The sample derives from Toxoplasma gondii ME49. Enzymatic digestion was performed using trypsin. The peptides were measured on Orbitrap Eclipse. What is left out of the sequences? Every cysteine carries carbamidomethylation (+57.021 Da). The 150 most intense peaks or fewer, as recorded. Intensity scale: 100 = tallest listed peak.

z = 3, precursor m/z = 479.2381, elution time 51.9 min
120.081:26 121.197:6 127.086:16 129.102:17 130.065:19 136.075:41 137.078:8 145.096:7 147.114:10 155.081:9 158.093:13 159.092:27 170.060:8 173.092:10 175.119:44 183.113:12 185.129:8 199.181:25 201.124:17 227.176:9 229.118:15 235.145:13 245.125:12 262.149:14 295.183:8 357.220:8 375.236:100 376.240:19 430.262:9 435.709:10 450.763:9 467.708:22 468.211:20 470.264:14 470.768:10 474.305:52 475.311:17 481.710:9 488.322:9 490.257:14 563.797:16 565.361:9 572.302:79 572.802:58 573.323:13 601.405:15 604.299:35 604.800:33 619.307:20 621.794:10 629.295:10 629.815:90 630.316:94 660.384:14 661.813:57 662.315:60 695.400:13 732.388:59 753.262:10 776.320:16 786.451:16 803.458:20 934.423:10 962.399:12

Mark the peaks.
158.09 [y1-NH3] | 159.09 [imm W] | 175.12 [y1] | 201.12 [a2] | 229.12 [b2] | 245.13 [y2-NH3] | 262.15 [y2] | 357.22 [y3-H2O] | 375.24 [y3] | 376.24 [y3 M+1] | 474.31 [y4] | 475.31 [y4 M+1] | 481.71 [b7(2+)] | 572.30 [y9-CH4SO(2+)] | 572.80 [y9-CH4SO(2+) M+1] | 604.30 [y9(2+)] | 604.80 [y9(2+) M+1] | 629.30 [b5] | 629.82 [y10-CH4SO(2+)] | 630.32 [y10-CH4SO(2+) M+1] | 660.38 [y5] | 661.81 [y10(2+)] | 662.32 [y10(2+) M+1] | 776.32 [b6] | 962.40 [b7]

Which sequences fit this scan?
LDERDM(+15.99)WVLSR (prob. 99%)

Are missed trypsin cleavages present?
It contains 1, located after R4.

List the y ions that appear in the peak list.
y1, y2, y3, y4, y5, y9 and y10.

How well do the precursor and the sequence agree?
By calculation the m/z is 479.2381, which means an error of -0.1 ppm.

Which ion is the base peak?
Assignment for m/z 375.236: y3, i.e. the last 3 residues (LSR), charge 1+.